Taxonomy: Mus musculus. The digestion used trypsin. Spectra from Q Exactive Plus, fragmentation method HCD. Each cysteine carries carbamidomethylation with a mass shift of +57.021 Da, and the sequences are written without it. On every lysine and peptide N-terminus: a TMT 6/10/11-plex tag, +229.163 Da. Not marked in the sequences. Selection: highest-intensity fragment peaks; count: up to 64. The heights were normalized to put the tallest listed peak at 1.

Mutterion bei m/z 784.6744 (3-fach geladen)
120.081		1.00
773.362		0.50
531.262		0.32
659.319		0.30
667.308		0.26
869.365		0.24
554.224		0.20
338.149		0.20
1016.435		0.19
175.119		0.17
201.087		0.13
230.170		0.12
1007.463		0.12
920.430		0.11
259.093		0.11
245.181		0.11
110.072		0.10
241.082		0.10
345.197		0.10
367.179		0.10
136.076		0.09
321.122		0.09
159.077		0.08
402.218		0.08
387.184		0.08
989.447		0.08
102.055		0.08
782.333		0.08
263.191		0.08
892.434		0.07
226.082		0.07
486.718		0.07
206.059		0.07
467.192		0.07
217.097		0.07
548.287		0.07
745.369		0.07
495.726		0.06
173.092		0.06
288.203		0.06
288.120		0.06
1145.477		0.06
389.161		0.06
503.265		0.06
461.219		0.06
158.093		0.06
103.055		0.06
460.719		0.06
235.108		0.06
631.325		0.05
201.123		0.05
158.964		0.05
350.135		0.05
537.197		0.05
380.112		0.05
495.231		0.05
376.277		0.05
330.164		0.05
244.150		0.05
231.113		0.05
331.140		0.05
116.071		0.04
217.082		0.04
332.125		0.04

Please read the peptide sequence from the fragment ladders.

Precursor: m/z 784.6744; charge: 3+; neutral mass: 2351.001 Da.

Reading from the C-terminal end, the y series starts at water plus a proton (19.018):
y1 175.119: +156.101 = R
y2 338.149: +163.030 = M(+31.99)
y3 467.192: +129.043 = E
y4 554.224: +87.032 = S
y5 667.308: +113.084 = L/I
y6 782.333: +115.025 = D
y7 869.365: +87.032 = S
y8 1016.435: +147.070 = F
y9 1145.477: +129.042 = E
Beyond the last y ion, up to the whole peptide (MH+): 1206.53 = a stretch that the mass alone does not identify

For the b series, read from the N-terminus and start from a proton (1.007):
b1 345.197: +344.190 = D with the terminal +229.16
b2 402.218: +57.021 = G
b3 531.262: +129.044 = E
b4 659.319: +128.057 = Q
b5 773.362: +114.043 = N
b6 920.430: +147.068 = F
b7 1007.463: +87.033 = S

Between the cleavages of b 1007.463 and y 1145.477, by the precursor mass: 200.08 = a gap, perhaps A + E

These steps get as far as DGEQNFS<gap 200.08>EFSDLSEM(diox)R, leaving the gaps open. Read L as L or I.

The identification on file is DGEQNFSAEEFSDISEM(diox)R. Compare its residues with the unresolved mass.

The gap of 200.08 is AE, calculated 200.080.
The peptide's calculated mass is 2351.006 Da.

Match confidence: very likely, 90%
Assignments: F immonium at 120.08; b5 at 773.36; b3 at 531.26; b4 at 659.32; y5 at 667.31; y7 at 869.37; y4 at 554.22; y2 at 338.15; y8 at 1016.44; y1 at 175.12; int AE at 201.09; whole tag at 230.17; b7 at 1007.46; b6 at 920.43; int EE at 259.09; int EE-H2O at 241.08; b1 at 345.20; y2-NH3 at 321.12; int SA at 159.08; b2 at 402.22; b7-H2O at 989.45; E immonium at 102.06; y6 at 782.33; a6 at 892.43; y3 at 467.19; int FS-H2O at 217.10; a5 at 745.37; int AE-CO at 173.09; int SAE at 288.12; y9 at 1145.48; a3 at 503.27; y1-NH3 at 158.09; int FS at 235.11; a4 at 631.33; int IS at 201.12; int FSD at 350.14; y4-NH3 at 537.20; int SEM(diox) at 380.11; int ISE at 330.16; int SE at 217.08; int FSD-H2O at 332.13